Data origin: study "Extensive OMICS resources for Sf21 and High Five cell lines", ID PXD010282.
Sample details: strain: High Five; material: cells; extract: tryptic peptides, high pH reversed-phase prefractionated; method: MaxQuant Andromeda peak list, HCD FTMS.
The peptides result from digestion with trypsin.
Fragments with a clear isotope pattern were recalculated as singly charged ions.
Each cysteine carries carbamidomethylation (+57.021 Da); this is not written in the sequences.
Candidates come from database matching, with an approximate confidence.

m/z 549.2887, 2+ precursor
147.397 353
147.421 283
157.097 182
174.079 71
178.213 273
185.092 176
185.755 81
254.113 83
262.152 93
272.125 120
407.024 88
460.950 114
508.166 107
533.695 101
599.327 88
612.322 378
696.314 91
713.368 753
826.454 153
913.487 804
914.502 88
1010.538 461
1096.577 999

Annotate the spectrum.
{"262.152": "y2 +SR", "612.322": "y5 +NVH", "713.368": "y6 +T", "826.454": "y7 +L", "913.487": "y8 +S", "1010.538": "y9 +P", "185.092": "b2 +SP", "272.125": "b3 +S", "254.113": "b3-H2O", "157.097": "a2"}

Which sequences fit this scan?
* SPSLTNVHSR, 99%

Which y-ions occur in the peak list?
y2, y5, y6, y7, y8 and y9.